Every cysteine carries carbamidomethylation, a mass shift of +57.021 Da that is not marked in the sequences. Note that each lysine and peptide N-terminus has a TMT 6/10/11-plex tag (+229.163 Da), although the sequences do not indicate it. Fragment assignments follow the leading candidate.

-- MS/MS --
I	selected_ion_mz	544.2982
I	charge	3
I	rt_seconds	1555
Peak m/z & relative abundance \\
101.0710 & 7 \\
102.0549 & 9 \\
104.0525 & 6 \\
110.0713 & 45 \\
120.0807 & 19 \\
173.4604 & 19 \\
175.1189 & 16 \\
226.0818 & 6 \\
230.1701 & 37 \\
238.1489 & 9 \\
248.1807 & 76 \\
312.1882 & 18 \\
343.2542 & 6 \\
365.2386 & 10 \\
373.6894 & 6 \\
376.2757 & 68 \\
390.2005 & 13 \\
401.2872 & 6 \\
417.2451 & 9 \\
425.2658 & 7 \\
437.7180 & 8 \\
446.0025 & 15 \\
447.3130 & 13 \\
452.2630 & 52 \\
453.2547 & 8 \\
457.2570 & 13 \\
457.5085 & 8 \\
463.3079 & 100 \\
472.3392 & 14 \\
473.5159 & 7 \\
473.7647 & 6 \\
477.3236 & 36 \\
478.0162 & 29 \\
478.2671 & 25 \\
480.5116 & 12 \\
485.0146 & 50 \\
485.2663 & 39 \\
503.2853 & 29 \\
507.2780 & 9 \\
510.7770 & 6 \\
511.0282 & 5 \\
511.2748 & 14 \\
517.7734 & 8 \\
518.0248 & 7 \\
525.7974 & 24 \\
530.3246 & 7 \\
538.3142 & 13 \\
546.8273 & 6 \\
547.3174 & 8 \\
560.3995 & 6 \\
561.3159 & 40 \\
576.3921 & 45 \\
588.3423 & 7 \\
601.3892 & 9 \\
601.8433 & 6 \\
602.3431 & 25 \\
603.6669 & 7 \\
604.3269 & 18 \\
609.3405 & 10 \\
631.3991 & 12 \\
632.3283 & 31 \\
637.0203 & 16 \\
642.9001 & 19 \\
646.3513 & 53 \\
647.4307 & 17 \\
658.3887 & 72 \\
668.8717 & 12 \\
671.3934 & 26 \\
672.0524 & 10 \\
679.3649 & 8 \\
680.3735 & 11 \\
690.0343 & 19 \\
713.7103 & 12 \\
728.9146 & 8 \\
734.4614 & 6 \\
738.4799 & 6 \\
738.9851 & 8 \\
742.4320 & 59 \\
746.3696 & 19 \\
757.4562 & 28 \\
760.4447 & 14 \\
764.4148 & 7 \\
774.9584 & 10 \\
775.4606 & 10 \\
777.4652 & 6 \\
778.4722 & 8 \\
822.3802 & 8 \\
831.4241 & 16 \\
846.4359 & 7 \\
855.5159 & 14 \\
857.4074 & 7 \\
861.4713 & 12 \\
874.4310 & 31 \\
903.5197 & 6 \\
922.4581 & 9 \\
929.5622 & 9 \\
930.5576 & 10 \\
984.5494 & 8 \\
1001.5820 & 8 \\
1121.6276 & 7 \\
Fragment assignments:
175.1189 y1
417.2451 y3
658.3887 y5
757.4562 y6
390.2005 b1
503.2853 b2
632.3283 b3
746.3696 b4
874.4310 b5
857.4074 b5-NH3
604.3269 a3
846.4359 a5
101.0710 Q immonium
102.0549 E immonium
230.1701 intact tag
Call: CIENQVLQLER - 0.99
PTMs: only the fixed ones | Matched intensity: 19% | Backbone bonds with an ion: 8 of 10 | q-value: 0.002 | Protein: Glutamine-dependent NAD(+) synthetase (NADSYN1, Q6IA69) | Protein's organism: Homo sapiens | Observed mass: 1629.873 Da | Order not shown by the fragments: L7-Q8, L9-E10

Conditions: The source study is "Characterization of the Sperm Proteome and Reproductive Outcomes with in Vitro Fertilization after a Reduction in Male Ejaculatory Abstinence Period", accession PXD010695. Origin (species): Homo sapiens. enzyme=trypsin. MS/MS on Orbitrap Fusion, fragmentation by HCD.